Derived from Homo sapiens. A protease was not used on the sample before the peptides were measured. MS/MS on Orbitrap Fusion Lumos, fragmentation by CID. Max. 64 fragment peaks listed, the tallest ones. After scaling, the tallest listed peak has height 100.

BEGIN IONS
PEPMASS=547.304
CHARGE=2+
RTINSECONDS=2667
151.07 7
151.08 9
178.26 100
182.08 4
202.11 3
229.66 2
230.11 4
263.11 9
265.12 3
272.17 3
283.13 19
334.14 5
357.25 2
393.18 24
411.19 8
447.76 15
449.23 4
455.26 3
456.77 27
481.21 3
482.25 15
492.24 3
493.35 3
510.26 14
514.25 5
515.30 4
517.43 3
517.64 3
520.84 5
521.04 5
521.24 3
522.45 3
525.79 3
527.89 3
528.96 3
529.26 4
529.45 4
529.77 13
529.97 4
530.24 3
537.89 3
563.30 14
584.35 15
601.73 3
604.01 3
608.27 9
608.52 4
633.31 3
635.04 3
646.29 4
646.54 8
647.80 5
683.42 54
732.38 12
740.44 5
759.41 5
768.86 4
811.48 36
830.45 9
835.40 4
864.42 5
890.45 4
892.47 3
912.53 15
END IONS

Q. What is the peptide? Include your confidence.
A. {"GGSRLLVGATY": "confident"}

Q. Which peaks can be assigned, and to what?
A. 182.08: y1+; 283.13: y2+; 411.19: y4+; 510.26: y5+; 584.35: b6+; 683.42: b7+; 740.44: b8+; 811.48: b9+; 912.53: b10+; 456.77: b10++; 265.12: y2-H2O+; 393.18: y4-H2O+; 492.24: y5-H2O+; 447.76: b10-H2O++; 230.11: internal GAT

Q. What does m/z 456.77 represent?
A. The ion observed at m/z 456.77 is b10++. It represents the first 10 residues (GGSRLLVGAT), charge 2+.